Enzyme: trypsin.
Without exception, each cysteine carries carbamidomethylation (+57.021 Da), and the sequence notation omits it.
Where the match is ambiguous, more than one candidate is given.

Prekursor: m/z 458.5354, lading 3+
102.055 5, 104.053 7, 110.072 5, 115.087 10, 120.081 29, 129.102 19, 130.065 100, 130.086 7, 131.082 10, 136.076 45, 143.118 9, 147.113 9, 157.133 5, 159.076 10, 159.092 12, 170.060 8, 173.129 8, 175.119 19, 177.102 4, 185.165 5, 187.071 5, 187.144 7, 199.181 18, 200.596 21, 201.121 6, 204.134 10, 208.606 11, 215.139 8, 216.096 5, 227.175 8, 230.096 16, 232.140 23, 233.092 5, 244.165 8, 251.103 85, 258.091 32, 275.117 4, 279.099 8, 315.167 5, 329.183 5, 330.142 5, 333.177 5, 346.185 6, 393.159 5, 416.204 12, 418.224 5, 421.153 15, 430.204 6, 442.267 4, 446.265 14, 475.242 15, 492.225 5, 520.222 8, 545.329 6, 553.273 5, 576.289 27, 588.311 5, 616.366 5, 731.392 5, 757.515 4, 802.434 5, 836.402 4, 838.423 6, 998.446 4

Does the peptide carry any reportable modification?
Nope.

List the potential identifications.
DYPCYVTGWGR
Estimated confidence: very strong

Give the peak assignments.
175.119: y1, 232.140: y2, 418.224: y3, 475.242: y4, 576.289: y5, 838.423: y7, 998.446: y8, 279.099: b2, 251.103: a2, 421.153: int YPC, 520.222: int PCYV, 136.076: immonium Y, 159.092: immonium W

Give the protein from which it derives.
Chymotrypsin-C (CTRC, Q99895, Homo sapiens), residues 152 to 162.

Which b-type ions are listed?
b2.